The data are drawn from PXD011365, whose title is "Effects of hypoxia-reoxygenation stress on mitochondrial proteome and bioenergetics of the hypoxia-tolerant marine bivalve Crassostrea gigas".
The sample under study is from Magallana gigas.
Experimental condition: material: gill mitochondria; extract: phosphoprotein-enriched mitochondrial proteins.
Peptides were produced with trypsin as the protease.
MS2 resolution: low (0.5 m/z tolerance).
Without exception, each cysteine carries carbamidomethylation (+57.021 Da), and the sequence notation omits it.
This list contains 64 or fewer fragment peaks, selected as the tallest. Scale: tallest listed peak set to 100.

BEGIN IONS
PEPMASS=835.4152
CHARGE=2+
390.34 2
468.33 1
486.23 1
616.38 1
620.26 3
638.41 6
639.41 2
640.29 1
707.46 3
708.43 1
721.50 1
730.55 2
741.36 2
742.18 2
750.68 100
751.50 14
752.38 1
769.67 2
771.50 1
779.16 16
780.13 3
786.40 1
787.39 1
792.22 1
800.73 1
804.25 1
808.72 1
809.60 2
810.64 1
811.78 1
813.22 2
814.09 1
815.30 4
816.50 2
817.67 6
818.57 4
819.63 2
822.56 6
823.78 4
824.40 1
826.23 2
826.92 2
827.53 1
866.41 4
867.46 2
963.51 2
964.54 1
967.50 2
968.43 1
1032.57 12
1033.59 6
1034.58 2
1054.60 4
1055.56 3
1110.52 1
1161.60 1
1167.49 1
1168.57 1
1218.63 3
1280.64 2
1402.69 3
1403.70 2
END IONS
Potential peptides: {"IGPPSGEPIDTTDSGVK": 0.99}
Molecular formula: C71H116N18O28
Theoretical neutral mass: 1668.8206 Da
Error: -2.9 ppm
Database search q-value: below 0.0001
Protein match: Filamin-C (CGI_10003521, K1PW06)
Location: 1501-1517
Order taken from the database: P4-S5, G6-E7, P8-I9, T11-K17
Fragment matches: 707.46 y(7)+, 822.56 y(8)+, 1032.57 y(10)+, 1218.63 y(12)+, 1402.69 y(14)+, 750.68 y(15)++, 779.16 y(16)++, 638.41 b(7)+, 620.26 b(7)-H2O+, 639.41 b(7)+ isotope, 708.43 y(7)+ isotope, 1033.59 y(10)+ isotope, 1403.70 y(14)+ isotope